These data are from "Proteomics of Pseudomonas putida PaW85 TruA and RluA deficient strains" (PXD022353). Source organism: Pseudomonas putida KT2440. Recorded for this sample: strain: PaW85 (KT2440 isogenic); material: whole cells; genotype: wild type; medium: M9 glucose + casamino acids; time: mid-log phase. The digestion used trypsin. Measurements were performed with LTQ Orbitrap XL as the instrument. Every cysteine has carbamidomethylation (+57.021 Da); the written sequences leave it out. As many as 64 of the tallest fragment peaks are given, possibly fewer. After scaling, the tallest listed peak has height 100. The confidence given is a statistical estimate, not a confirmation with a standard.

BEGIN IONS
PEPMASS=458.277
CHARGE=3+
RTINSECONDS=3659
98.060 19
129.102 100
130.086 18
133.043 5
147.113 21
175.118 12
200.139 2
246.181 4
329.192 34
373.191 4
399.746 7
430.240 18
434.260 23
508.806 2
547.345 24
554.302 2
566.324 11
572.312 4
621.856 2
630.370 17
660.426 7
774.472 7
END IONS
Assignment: LKDNKNILSTVK (near certain, 99%)
Mods: none
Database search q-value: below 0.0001
Protein match: Methionine ABC transporter, periplasmic binding protein (metQ, Q88RL7)
Species: Pseudomonas putida
Order not fixed by the main ion series: N4-K5, S9-T10
Labelled peaks: 129.10 is y1-H2O, 547.35 is y5, 434.26 is y4, 147.11 is y1, 130.09 is y1-NH3, 630.37 is y11++, 566.32 is y10++, 660.43 is y6, 774.47 is y7, 246.18 is y2, 621.86 is y11-NH3++, 508.81 is y9++